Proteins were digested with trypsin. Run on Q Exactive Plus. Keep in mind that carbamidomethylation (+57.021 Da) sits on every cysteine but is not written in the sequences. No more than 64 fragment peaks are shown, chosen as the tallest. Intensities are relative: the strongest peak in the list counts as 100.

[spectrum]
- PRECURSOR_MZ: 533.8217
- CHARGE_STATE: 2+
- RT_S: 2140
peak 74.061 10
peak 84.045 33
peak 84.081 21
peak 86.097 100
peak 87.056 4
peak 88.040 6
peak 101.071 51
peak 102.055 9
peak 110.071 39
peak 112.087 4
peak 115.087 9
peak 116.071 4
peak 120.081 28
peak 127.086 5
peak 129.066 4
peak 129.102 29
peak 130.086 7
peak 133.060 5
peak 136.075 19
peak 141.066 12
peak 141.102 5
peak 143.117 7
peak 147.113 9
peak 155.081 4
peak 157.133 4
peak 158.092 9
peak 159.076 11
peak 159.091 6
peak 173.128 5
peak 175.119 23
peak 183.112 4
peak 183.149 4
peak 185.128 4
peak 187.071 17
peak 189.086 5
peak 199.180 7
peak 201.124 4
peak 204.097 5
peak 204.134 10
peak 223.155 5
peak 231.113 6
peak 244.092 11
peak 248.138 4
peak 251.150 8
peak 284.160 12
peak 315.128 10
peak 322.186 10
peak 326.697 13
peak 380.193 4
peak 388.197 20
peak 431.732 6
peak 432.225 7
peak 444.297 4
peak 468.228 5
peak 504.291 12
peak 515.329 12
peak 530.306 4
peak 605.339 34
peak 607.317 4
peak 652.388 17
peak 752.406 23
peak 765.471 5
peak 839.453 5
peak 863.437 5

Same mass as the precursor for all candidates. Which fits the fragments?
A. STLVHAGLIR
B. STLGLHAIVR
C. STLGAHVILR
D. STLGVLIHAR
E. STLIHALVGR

E, STLIHALVGR. b and y ions matched to peaks: 3 for A, 3 for B, 3 for C, 3 for D and 7 for E.

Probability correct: 99%
Annotated peaks: imm(T) (74.061), imm(L/I) (86.097), imm(H) (110.071), imm(R-NH3) (112.087), y(1)-NH3 (158.092), y(1) (175.119), b(2) (189.086), b(3)-H2O (284.160), internal-IHA (322.186), y(6) 2+ (326.697), y(4) (444.297), y(5) (515.329), b(6)-H2O (605.339), y(6) (652.388), y(7) (765.471)